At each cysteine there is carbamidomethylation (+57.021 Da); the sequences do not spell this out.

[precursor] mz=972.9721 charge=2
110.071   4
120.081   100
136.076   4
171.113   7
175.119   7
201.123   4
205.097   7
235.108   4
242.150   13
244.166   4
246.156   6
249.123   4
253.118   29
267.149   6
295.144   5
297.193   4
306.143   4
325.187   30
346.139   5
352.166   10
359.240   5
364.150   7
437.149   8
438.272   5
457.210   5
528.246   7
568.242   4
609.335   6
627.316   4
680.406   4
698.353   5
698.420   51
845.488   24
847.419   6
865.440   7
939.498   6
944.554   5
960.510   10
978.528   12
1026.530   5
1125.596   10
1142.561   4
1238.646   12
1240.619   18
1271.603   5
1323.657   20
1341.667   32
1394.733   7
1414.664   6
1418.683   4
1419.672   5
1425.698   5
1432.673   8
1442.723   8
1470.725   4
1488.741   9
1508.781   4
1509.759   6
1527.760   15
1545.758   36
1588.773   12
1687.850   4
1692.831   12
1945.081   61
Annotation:
253.118 → y2+ +FS
457.210 → y4+ +GF
1419.672 → y12+
201.123 → b2+ +LS
865.440 → b8+
978.528 → b9+ +I
1125.596 → b10+ +F
1240.619 → b11+ +D
1341.667 → b12+ +T
1488.741 → b13+ +F
1545.758 → b14+ +G
1692.831 → b15+ +F
235.108 → y2-H2O+
960.510 → b9-H2O+
1323.657 → b12-H2O+
1470.725 → b13-H2O+
1527.760 → b14-H2O+
205.097 → int(FG)
249.123 → int(TF)
267.149 → int(FF-CO)
295.144 → int(FF)
306.143 → int(TFG)
346.139 → int(FDT-H2O)
352.166 → int(FGF)
364.150 → int(FDT)
110.071 → imm. H
120.081 → imm. F
Peptide call: LSDPLHTTIFDTFGFFS
Conf.: 0.99
PTMs: none; Calculated mass: 1943.9305 Da; Mass error: -0.5 ppm; Bonds covered: 10 of 16; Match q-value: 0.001; Observed mass: 1943.930 Da; Residues the ladder does not order: L1-S2, D3-L5, H6-T8, F16-S17

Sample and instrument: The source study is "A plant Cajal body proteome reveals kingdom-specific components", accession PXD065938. Origin (species): Nicotiana benthamiana. Experimental condition: material: leaf nuclear fractions and isolated Cajal bodies; extract: fluorescence-activated sorted nuclei and particles, crosslink reversed; method: label-free, Orbitrap Exploris 480, top20 HCD; pooled peak list. Protein cleavage by trypsin. Where isotope peaks gave a fragment's charge, it was converted to its singly charged m/z.